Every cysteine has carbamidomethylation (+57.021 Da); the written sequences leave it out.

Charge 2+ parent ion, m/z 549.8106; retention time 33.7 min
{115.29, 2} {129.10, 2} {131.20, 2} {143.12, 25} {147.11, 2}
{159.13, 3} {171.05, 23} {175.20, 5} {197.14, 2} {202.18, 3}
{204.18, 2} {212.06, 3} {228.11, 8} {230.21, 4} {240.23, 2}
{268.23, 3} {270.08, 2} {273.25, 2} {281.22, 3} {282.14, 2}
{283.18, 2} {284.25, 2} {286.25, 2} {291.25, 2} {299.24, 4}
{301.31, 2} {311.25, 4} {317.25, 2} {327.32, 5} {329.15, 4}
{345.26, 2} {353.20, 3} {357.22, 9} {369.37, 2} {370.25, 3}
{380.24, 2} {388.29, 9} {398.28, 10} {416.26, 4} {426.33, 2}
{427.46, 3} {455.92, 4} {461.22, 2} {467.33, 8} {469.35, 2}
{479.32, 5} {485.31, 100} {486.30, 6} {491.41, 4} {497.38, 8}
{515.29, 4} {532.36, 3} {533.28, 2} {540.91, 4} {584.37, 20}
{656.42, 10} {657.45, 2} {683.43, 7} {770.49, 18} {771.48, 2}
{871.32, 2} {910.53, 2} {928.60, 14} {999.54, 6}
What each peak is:
147.11: y1 +K
204.18: y2 +G
291.25: y3 +S
388.29: y4 +P
485.31: y5 +P
584.37: y6 +V
770.49: y8 +SV
928.60: y10 +GT
999.54: y11 +A
171.05: b2 +VA
228.11: b3 +G
329.15: b4 +T
416.26: b5 +S
515.29: b6 +V
129.10: y1-H2O
370.25: y4-H2O
467.33: y5-H2O
910.53: y10-H2O
311.25: b4-H2O
398.28: b5-H2O
497.38: b6-H2O
143.12: a2
540.91: p-H2O²⁺
486.30: y5 iso1
771.48: y8 iso1
Top hit: VAGTSVVPPSGK - near certain
Chemical formula: C48H83N13O16
Monoisotopic mass: 1097.6081 Da
Error: -1.3 ppm
Bonds covered: 11 of 11
Specificity: one end was not made by the enzyme
Stretches of unproven order: none

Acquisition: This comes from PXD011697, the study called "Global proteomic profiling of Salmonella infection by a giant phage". Experimental condition: organism: Salmonella enterica serovar Typhimurium; material: cells; medium: M9CA medium with glucose. Protease: trypsin. The instrument in this experiment was Orbitrap Fusion Lumos. Fragment m/z values are accurate only to about 0.5.